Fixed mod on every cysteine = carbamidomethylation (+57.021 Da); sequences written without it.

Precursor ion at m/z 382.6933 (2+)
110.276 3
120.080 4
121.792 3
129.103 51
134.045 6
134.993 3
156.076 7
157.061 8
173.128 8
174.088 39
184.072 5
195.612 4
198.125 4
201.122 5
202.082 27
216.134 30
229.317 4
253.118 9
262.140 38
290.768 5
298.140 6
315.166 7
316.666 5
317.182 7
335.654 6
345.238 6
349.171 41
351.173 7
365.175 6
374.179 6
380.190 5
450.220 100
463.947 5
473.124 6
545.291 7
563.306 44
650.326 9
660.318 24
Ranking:
1. NSLTSKD	99%
Mods: none
Molecular formula: C30H53N9O14
Calculated monoisotopic mass: 763.3712 Da
Cleavages seen: 5 of 6
Protein: Importin subunit beta-1 (KPNB1, Q14974)
Protein positions: 63-69
Neutral mass: 763.372 Da
Peak assignments:
* 134.045 = y1
* 173.128 = internal-SL-28
* 174.088 = a2
* 184.072 = b2-18
* 198.125 = internal-SK-18
* 201.122 = internal-SL
* 202.082 = b2
* 216.134 = internal-SK
* 262.140 = y2
* 298.140 = b3-17
* 315.166 = b3
* 316.666 = y6-18^2
* 317.182 = internal-TSK
* 349.171 = y3
* 374.179 = p-17^2
* 450.220 = y4
* 545.291 = y5-18
* 563.306 = y5

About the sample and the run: Species: Homo sapiens. Acquired with HCD fragmentation.